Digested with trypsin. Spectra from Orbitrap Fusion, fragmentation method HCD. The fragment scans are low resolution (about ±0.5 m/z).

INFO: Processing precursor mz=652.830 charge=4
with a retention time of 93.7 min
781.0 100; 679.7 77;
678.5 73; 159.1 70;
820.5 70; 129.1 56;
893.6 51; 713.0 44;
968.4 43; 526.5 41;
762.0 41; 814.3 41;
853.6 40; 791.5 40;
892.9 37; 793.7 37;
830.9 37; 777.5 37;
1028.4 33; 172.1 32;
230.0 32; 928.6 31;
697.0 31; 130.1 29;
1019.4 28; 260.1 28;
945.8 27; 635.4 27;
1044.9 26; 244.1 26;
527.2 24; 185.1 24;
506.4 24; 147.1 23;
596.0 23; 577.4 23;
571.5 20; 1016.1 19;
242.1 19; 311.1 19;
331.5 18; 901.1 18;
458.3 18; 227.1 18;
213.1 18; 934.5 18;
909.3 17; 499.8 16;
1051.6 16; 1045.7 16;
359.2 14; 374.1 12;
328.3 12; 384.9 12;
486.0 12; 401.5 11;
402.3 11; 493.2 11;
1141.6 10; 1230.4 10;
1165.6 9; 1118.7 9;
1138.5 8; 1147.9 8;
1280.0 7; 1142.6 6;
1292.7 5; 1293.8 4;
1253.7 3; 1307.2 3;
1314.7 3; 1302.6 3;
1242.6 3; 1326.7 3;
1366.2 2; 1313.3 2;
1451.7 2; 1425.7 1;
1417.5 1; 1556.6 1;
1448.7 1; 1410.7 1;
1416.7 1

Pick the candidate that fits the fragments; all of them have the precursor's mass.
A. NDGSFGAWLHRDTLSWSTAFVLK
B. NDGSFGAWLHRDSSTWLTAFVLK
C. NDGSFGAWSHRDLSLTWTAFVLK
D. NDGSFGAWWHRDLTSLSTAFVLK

B; NDGSFGAWLHRDSSTWLTAFVLK.

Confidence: 99%
Identified fragments:
  129.1 y1-H2O
  147.1 y1
  159.1 imm(W)
  213.1 b2-NH3
  230.0 b2
  242.1 y2-H2O
  260.1 y2
  359.2 y3
  374.1 b4
  493.2 a5
  506.4 y4
  577.4 y5
  678.5 y6
  697.0 y18+++
  791.5 y7
  830.9 y14++
  909.3 b16++
  1016.1 y17++
  1044.9 y18++
  1165.6 y10